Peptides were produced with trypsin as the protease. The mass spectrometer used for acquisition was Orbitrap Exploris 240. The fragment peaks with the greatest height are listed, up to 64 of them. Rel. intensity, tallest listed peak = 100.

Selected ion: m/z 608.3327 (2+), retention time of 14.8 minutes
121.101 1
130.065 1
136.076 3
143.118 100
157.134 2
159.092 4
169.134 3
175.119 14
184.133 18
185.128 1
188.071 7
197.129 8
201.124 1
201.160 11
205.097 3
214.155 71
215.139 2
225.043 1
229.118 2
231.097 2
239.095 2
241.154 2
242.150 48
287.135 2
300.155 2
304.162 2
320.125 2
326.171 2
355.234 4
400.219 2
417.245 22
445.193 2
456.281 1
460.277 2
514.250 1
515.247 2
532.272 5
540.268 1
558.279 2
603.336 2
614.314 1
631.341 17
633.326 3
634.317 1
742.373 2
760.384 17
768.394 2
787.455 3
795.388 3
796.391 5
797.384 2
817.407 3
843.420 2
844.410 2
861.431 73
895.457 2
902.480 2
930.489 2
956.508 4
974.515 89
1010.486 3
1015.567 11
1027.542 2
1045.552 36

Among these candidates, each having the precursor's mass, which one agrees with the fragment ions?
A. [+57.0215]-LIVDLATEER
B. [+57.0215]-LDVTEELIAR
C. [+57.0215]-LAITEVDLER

[+57.0215]-LAITEVDLER, option C. The counts of b and y ions that match are 3 for A, 2 for B and 12 for C.

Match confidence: 85%
Fragment matches: a(1) (143.118); internal AI-CO (157.134); y(1) (175.119); internal AI (185.128); internal IT-H2O (197.129); internal EV-CO (201.124); a(2) (214.155); internal IT (215.139); internal EV (229.118); internal TE (231.097); b(2) (242.150); y(2)-NH3 (287.135); y(2) (304.162); b(3) (355.234); y(3)-NH3 (400.219); y(3) (417.245); internal TEVD (445.193); b(4) (456.281); y(4)-NH3 (515.247); y(4) (532.272); y(5)-NH3 (614.314); y(5) (631.341); y(6)-H2O (742.373); y(6) (760.384); y(7)-H2O (843.420); y(7)-NH3 (844.410); y(7) (861.431); y(8)-H2O (956.508); y(8) (974.515); y(9)-H2O (1027.542); y(9) (1045.552)